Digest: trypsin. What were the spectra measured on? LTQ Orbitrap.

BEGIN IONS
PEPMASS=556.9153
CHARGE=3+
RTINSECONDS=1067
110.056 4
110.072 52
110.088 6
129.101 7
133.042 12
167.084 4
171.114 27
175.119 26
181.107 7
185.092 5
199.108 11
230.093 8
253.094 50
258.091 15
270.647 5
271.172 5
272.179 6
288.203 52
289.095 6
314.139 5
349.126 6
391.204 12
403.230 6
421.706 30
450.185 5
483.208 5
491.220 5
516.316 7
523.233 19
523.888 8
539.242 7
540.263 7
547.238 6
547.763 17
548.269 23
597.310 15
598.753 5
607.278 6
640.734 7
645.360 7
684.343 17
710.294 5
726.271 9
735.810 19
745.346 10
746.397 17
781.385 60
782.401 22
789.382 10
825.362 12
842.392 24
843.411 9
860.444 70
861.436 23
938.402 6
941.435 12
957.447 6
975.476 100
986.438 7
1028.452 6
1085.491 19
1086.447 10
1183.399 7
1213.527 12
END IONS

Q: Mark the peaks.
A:
- y1, 175.119
- y2, 288.203
- y3, 403.230
- y4^2+, 270.647
- y5, 597.310
- y6, 684.343
- y7, 781.385
- y7^2+, 391.204
- y8, 941.435
- y9, 1028.452
- y10, 1085.491
- y11, 1213.527
- y11^2+, 607.278
- y13^2+, 735.810
- y14^3+, 523.233
- b2, 199.108
- y2-NH3, 271.172
- y11-NH3^2+, 598.753
- b7-H2O, 710.294
- a2, 171.114
- imm. H, 110.072
- imm. C(cam), 133.042

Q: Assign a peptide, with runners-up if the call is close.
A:
- TPPC[Carbamidomethyl]QGSC[Carbamidomethyl]PSGHDIR: 99%